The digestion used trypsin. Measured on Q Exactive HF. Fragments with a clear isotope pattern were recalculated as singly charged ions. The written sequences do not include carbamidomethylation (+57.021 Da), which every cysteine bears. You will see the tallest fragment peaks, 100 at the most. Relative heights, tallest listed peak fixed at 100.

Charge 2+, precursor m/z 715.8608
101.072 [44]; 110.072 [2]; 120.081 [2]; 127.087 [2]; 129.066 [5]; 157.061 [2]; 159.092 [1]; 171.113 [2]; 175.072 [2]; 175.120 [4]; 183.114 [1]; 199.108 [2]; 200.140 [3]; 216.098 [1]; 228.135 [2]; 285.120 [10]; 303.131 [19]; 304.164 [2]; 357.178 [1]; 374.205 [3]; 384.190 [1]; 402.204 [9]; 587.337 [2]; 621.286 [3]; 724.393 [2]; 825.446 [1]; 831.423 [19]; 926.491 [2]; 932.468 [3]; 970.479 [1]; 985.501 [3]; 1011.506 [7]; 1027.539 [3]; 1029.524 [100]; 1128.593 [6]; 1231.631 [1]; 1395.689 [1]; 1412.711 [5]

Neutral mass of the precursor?
Subtract 1.00728 from the m/z and multiply the result by 2: 1429.707 Da.

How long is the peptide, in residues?
It has 13 residues.

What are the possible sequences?
SSQVPTPLSTEER (prob. 99%)

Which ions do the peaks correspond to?
- Imm-Q, 101.072
- b2-H2O, 157.061
- PT-CO internal, 171.113
- b2, 175.072
- y1, 175.120
- PT internal, 199.108
- QV-CO internal, 200.140
- SQ internal, 216.098
- QV internal, 228.135
- b3-H2O, 285.120
- b3, 303.131
- y2, 304.164
- a4, 374.205
- b4-H2O, 384.190
- b4, 402.204
- y5, 621.286
- y7, 831.423
- y8, 932.468
- y9-H2O, 1011.506
- y9, 1029.524
- y10, 1128.593

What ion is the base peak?
mz=1029.524; ion=y9; description=the last 9 residues (PTPLSTEER), charge 1+

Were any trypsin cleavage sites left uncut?
There are none.

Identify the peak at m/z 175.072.
m/z 175.072 is due to b2, that is, the first 2 residues (SS), charge 1+.

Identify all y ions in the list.
y1, y2, y5, y7, y8, y9 and y10.